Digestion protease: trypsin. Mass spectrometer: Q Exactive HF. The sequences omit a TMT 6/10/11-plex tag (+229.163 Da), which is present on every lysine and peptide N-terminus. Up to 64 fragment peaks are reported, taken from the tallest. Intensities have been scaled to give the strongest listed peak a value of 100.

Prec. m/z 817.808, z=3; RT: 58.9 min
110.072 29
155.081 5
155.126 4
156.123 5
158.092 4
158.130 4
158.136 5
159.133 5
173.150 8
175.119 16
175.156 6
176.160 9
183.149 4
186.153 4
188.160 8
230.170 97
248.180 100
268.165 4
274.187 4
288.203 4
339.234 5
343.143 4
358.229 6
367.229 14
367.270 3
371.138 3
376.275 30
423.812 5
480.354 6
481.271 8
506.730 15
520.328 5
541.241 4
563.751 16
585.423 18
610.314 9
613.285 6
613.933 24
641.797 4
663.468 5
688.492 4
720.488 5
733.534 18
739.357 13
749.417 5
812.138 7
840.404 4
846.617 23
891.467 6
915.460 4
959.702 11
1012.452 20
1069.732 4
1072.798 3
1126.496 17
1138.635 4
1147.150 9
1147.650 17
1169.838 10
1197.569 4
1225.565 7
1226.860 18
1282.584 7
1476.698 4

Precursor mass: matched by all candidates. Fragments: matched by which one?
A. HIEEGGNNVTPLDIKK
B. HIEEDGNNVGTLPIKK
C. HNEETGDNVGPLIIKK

HNEETGDNVGPLIIKK, labeled C. Ion matches (b and y): 6 for A, 6 for B and 26 for C.

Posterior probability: 99%
What each peak is:
376.275 → y1
733.534 → y2
367.270 → y2^2+
846.617 → y3
423.812 → y3^2+
959.702 → y4
480.354 → y4^2+
1169.838 → y6
585.423 → y6^2+
1226.860 → y7
613.933 → y7^2+
663.468 → y8^2+
720.488 → y9^2+
367.229 → b1
481.271 → b2
610.314 → b3
739.357 → b4
840.404 → b5
1012.452 → b7
506.730 → b7^2+
1126.496 → b8
563.751 → b8^2+
1225.565 → b9
613.285 → b9^2+
1282.584 → b10
641.797 → b10^2+
339.234 → a1
1197.569 → a9
812.138 → p-NH3^3+
155.081 → int(GP)
268.165 → int(GPL)
110.072 → immonium H
230.170 → intact tag